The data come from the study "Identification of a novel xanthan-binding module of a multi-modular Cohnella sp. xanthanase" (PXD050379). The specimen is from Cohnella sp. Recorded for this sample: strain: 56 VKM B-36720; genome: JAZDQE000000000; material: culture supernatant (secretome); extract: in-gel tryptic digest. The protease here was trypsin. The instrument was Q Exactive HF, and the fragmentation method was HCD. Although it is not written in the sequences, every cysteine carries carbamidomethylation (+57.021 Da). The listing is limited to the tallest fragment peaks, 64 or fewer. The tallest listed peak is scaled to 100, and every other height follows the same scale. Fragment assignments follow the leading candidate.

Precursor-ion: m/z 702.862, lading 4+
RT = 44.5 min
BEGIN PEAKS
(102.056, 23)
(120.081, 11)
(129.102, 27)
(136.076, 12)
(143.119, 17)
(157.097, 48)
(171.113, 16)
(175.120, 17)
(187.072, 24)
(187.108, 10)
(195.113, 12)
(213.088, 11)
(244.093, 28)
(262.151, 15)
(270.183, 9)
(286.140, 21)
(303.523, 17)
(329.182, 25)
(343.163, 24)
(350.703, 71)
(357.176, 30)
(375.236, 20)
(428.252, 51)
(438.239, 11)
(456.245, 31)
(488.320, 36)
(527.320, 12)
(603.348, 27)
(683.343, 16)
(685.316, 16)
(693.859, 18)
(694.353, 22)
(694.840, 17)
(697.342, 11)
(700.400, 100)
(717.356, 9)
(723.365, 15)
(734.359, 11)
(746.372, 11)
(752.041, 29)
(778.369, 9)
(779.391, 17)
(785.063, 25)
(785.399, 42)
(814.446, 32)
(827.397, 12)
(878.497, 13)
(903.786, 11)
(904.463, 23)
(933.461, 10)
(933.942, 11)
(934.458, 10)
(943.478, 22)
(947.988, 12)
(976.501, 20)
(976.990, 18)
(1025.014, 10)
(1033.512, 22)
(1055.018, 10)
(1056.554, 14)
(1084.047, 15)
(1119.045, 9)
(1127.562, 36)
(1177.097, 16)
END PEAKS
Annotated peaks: 175.120 = y(1); 262.151 = y(2); 375.236 = y(3); 488.320 = y(4); 603.348 = y(5); 700.400 = y(6); 350.703 = y(6)++; 814.446 = y(7); 943.478 = y(8); 904.463 = y(16)++; 947.988 = y(17)++; 976.501 = y(18)++; 1033.512 = y(19)++; 1084.047 = y(20)++; 1127.562 = y(21)++; 752.041 = y(21)+++; 1177.097 = y(22)++; 785.063 = y(22)+++; 903.786 = y(26)+++; 157.097 = b(2); 286.140 = b(3); 343.163 = b(4); 456.245 = b(5); 827.397 = b(17)++; 933.461 = b(19)++; 1055.018 = b(21)++; 1025.014 = y(19)-NH3++; 1119.045 = y(21)-NH3++; 438.239 = b(5)-H2O; 129.102 = a(2); 428.252 = a(5); 143.119 = internal GI-CO; 171.113 = internal GI; 187.072 = internal GE; 187.108 = internal VS; 213.088 = internal PD; 244.093 = internal EN; 270.183 = internal GIV; 357.176 = internal LEN; 102.056 = imm E; 785.399 = y(22)+++ isotope
Assignment: VGEGIVSTNGSANSHKDVLENPDLISR (0.99)
Molecular formula: C117H194N36O44; Theoretical neutral mass: 2807.4050 Da; Cleavages seen: 20 of 26; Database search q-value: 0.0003; Measured neutral mass: 2807.419 Da; Order not shown by the fragments: A12-D17, V18-L19